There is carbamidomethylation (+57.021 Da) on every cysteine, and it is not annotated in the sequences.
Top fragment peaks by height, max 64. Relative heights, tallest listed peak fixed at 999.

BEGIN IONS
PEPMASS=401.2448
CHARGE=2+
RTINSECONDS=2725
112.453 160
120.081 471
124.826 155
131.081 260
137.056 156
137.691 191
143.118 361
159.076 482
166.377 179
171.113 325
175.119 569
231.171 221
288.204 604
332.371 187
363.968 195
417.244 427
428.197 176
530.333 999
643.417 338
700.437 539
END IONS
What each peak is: [(530.333, "y4"), (288.204, "y2"), (175.119, "y1"), (700.437, "y6"), (159.076, "b2"), (417.244, "y3"), (143.118, "int(GL-28)"), (643.417, "y5"), (171.113, "int(GL)"), (131.081, "a2")]
Interpretation: TGLLELR - fairly high; alternatively TGILELR - very low
Mass alone cannot separate the I and L versions.
Precursor error: -0.7 ppm
Bond coverage: 6 of 6
Precursor neutral mass: 800.475 Da

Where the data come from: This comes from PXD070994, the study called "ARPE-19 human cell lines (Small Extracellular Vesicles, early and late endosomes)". organism=Homo sapiens. The sample: strain: ARPE-19; material: late endosomes; genotype: wild type. Digested with trypsin. MS/MS acquired on Q Exactive HF.